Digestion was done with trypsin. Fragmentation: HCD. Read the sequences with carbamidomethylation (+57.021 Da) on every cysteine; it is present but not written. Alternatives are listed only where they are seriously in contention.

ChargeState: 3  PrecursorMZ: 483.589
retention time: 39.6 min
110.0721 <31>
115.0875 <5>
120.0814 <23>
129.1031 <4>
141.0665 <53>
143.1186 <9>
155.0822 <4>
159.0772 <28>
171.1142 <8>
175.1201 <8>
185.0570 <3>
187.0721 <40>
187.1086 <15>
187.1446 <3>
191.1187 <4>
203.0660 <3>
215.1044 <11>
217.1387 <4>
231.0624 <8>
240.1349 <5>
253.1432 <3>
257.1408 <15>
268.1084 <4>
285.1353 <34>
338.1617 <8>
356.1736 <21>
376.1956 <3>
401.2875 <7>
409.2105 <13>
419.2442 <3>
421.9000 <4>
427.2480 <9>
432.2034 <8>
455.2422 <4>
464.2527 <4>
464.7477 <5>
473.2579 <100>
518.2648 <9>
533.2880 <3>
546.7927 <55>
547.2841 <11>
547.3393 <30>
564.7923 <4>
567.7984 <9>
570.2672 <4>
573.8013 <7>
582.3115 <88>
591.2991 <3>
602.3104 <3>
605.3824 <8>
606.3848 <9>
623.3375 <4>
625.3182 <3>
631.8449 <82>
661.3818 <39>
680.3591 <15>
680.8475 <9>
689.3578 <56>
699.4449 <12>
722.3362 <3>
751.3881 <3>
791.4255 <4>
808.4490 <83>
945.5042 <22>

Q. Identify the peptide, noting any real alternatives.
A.
1. ADVAFHFNPRFK | 0.99

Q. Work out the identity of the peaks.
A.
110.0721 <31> H immonium
115.0875 <5> none
120.0814 <23> F immonium
129.1031 <4> y1-H2O
141.0665 <53> none
143.1186 <9> int. VA-CO
155.0822 <4> none
159.0772 <28> a2
171.1142 <8> int. VA
175.1201 <8> none
185.0570 <3> none
187.0721 <40> b2
187.1086 <15> int. DV-CO
187.1446 <3> none
191.1187 <4> none
203.0660 <3> none
215.1044 <11> int. DV
217.1387 <4> none
231.0624 <8> none
240.1349 <5> none
253.1432 <3> none
257.1408 <15> int. FH-CO
268.1084 <4> none
285.1353 <34> int. FH
338.1617 <8> none
356.1736 <21> int. AFH
376.1956 <3> none
401.2875 <7> none
409.2105 <13> none
419.2442 <3> none
421.9000 <4> none
427.2480 <9> none
432.2034 <8> int. FHF
455.2422 <4> int. VAFH
464.2527 <4> none
464.7477 <5> y7-NH3^2+
473.2579 <100> y7^2+
518.2648 <9> none
533.2880 <3> none
546.7927 <55> y8^2+
547.2841 <11> none
547.3393 <30> y4
564.7923 <4> none
567.7984 <9> none
570.2672 <4> none
573.8013 <7> y9-NH3^2+
582.3115 <88> y9^2+
591.2991 <3> none
602.3104 <3> none
605.3824 <8> none
606.3848 <9> none
623.3375 <4> y10-NH3^2+
625.3182 <3> none
631.8449 <82> y10^2+
661.3818 <39> y5
680.3591 <15> y11-H2O^2+
680.8475 <9> y11-NH3^2+
689.3578 <56> y11^2+
699.4449 <12> none
722.3362 <3> none
751.3881 <3> none
791.4255 <4> y6-NH3
808.4490 <83> y6
945.5042 <22> y7

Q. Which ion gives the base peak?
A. m/z 473.2579: y7^2+, the last 7 residues (HFNPRFK), charge 2+.

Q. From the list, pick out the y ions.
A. y4, y5, y6, y7, y8, y9, y10 and y11.